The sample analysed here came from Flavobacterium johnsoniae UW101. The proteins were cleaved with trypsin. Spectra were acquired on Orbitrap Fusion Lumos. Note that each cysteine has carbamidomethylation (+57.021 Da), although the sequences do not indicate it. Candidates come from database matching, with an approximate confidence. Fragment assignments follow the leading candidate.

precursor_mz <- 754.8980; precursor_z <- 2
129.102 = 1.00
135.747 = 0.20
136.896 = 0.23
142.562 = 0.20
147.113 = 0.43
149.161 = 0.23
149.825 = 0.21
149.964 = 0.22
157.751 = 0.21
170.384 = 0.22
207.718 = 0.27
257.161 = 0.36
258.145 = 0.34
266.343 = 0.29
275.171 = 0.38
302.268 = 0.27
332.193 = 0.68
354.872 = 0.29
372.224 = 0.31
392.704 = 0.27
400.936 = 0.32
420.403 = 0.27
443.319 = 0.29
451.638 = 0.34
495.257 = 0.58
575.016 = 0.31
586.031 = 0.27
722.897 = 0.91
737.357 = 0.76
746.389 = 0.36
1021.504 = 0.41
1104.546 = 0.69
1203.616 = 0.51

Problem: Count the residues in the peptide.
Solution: 13 residues.

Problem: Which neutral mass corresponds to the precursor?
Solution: M = (m/z − 1.00728) × 2 = 1507.781 Da.

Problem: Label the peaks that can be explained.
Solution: 129.102 = y1-H2O, 722.897 = p-CH4SO 2+, 737.357 = y6, 1104.546 = y10-CH4SO, 332.193 = y3, 495.257 = y4, 1203.616 = y11-CH4SO, 147.113 = y1, 1021.504 = y9, 275.171 = y2, 746.389 = p-NH3 2+, 257.161 = y2-H2O, 258.145 = y2-NH3

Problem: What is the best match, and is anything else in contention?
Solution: KLVM[Oxidation]NAVNQYGQK
Confidence in the match: 0.99
Close rivals: none